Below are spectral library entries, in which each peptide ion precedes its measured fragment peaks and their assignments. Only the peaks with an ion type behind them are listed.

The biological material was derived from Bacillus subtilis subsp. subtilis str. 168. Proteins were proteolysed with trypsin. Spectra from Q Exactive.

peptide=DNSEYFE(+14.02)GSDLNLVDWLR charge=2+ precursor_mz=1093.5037
120.081	9	Imm-F
136.076	14	Imm-Y
175.119	21	y_1
199.072	7	internal-SE-H2O
202.083	8	a_2
217.082	10	internal-SE
230.078	26	b_2
283.144	8	internal-YF-CO
288.203	11	y_2
299.099	21	b_3-H2O
311.140	6	internal-YF
317.109	13	b_3
331.124	5	internal-NSE
362.134	4	internal-SEY-H2O
380.146	12	internal-SEY
428.142	19	b_4-H2O
429.127	12	b_4-NH3
446.153	17	b_4
474.283	45	y_3
589.310	33	y_4
591.206	5	b_5-H2O
609.215	7	b_5
688.380	18	y_5
739.258	5	b_6-NH3
801.468	11	y_6
915.508	21	y_7
1028.589	22	y_8
1143.618	17	y_9
1230.647	20	y_10
1287.670	100	y_11
1430.728	63	y_12
1577.797	61	y_13
1740.866	22	y_14
Est. probability: 0.90

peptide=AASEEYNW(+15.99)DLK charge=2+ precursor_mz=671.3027
102.055	12	Imm-E
115.087	68	a_2
129.103	40	y_1-H2O
130.087	23	y_1-NH3
136.076	35	Imm-Y
143.082	70	b_2
147.113	40	y_1
159.077	14	internal-AS
189.087	35	internal-SE-CO
199.072	11	internal-SE-H2O
212.103	10	b_3-H2O
217.082	37	internal-SE
230.114	19	b_3
259.093	7	internal-EE
260.197	39	y_2
346.126	20	internal-SEE
375.219	11	y_3
559.289	100	y_4-H2O
577.302	7	y_4
691.342	18	y_5
854.402	39	y_6
983.443	19	y_7
1199.513	18	y_9
Est. probability: 0.90

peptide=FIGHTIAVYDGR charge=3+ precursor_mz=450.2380
110.072	10	Imm-H
120.081	100	Imm-F
136.076	16	Imm-Y
158.093	3	y_1-NH3
175.119	6	y_1
195.088	11	internal-GH
232.140	27	y_2
233.166	9	a_2
296.135	3	internal-GHT
347.168	7	y_3
510.231	16	y_4
609.298	6	y_5
680.334	7	y_6
740.413	4	b_7
894.460	3	y_8
895.456	3	y_8+i
Est. probability: 0.99